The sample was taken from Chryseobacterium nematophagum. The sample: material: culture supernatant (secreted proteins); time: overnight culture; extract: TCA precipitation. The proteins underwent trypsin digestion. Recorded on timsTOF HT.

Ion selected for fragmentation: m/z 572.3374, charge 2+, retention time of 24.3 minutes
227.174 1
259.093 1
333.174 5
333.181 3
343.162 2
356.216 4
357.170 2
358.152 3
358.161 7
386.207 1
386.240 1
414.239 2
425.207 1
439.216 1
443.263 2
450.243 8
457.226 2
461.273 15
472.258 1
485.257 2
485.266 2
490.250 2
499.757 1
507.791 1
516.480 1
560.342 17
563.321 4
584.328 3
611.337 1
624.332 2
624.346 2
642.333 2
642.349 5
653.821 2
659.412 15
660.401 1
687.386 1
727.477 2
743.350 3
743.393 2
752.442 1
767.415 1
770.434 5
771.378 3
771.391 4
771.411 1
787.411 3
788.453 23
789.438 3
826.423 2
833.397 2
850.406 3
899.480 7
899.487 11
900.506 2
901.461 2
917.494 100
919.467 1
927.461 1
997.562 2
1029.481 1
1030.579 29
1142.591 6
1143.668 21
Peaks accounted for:
- y8, 917.494
- y9, 1030.579
- y7, 788.453
- prec, 1143.668
- y5, 560.342
- y4, 461.273
- y6, 659.412
- y8-H2O, 899.487
- y8-H2O^2+, 450.243
- internal EEV, 358.161
- y3, 333.174
- y7-H2O, 770.434
- b3, 356.216
- prec-H2O^2+, 563.321
- b5, 584.328
- y4-H2O, 443.263
- internal EEVV, 457.226
- b4, 485.257
- b9, 997.562
- b2, 227.174
- internal EE, 259.093
- y7-NH3, 771.411
ID: IIEEVVKGEK
Certainty: firm
Lower-ranked matches: nothing close
Modifications: none | Elemental formula: C51H90N12O17 | Theoretical neutral mass: 1142.6547 Da | Precursor error: +4.9 ppm | Cleavages seen: 8 of 9 | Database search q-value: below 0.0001 | Measured neutral mass: 1142.660 Da | Stretches of unproven order: G8-E9